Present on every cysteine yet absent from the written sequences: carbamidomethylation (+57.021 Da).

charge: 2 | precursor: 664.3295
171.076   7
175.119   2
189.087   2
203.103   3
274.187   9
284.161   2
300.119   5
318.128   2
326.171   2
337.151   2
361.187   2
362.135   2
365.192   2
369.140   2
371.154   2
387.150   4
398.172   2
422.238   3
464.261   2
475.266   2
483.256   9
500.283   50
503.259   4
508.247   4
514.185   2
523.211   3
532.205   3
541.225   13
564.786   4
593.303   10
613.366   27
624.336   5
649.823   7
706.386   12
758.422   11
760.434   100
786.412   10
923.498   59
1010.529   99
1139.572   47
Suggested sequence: STESYFIPEVR
Estimated confidence: confident, 99%
Alternatives: n/a
PTMs: none
Monoisotopic mass: 1326.6456 Da
Precursor mass error: -0.9 ppm
Explained intensity: 79%
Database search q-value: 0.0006
Source protein: Platelet endothelial cell adhesion molecule (PECAM1, P16284)
Position in protein: 90-100
Taxon: Homo sapiens
Stretches of unproven order: S1-T2, P8-E9
Annotation:
171.076   7 = b2-H2O
175.119   2 = y1
189.087   2 = b2
203.103   3 = ?
274.187   9 = y2
284.161   2 = ?
300.119   5 = b3-H2O
318.128   2 = b3
326.171   2 = int. PEV
337.151   2 = ?
361.187   2 = ?
362.135   2 = ?
365.192   2 = ?
369.140   2 = ?
371.154   2 = ?
387.150   4 = b4-H2O
398.172   2 = int. SYF
422.238   3 = ?
464.261   2 = ?
475.266   2 = ?
483.256   9 = y4-NH3
500.283   50 = y4
503.259   4 = ?
508.247   4 = ?
514.185   2 = ?
523.211   3 = ?
532.205   3 = ?
541.225   13 = ?
564.786   4 = ?
593.303   10 = ?
613.366   27 = y5
624.336   5 = ?
649.823   7 = ?
706.386   12 = ?
758.422   11 = ?
760.434   100 = y6
786.412   10 = ?
923.498   59 = y7
1010.529   99 = y8
1139.572   47 = y9

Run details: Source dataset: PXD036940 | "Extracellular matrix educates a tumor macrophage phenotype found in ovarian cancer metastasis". Taxon: Homo sapiens. The sample: clinical group: ovarian cancer metastasis; extract: ECM enrichment, urea solubilization, trypsin digest. Proteins were cut into peptides with trypsin. Spectra from Q Exactive.